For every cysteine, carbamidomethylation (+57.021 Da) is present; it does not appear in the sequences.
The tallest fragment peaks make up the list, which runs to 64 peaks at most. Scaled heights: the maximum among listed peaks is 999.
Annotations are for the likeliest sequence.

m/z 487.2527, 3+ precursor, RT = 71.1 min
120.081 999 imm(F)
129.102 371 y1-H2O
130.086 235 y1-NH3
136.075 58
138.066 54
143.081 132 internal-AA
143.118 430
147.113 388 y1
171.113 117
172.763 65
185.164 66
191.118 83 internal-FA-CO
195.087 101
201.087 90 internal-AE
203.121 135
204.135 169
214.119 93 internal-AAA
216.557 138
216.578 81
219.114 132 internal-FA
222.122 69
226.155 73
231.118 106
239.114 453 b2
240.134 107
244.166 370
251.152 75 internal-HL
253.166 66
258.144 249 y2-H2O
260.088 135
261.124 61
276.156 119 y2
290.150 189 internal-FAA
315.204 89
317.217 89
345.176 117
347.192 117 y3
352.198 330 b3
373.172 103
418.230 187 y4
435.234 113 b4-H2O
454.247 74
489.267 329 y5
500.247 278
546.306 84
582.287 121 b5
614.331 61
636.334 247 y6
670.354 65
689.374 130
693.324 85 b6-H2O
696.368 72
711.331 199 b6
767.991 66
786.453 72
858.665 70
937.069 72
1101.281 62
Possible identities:
  THLTEEIFAAAEK	0.99
Monoisotopic mass: 1458.7355 Da | Mass error: +0.6 ppm | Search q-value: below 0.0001 | Protein: D-3-phosphoglycerate dehydrogenase (serA, B4F0P9) | Location: 63-75 | Organism: Proteus mirabilis | Measured neutral mass: 1458.736 Da | Order not shown by the fragments: T1-H2, T4-E5

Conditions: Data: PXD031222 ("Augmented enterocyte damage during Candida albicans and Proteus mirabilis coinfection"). Species listed for the study: Candida albicans and Proteus mirabilis HI4320. Sample conditions: strain: HI4320; medium: KBM cell culture medium; treatment: none (unconditioned medium); time: 5 h. The enzyme used for digestion was trypsin. Note that the instrument was Q Exactive HF.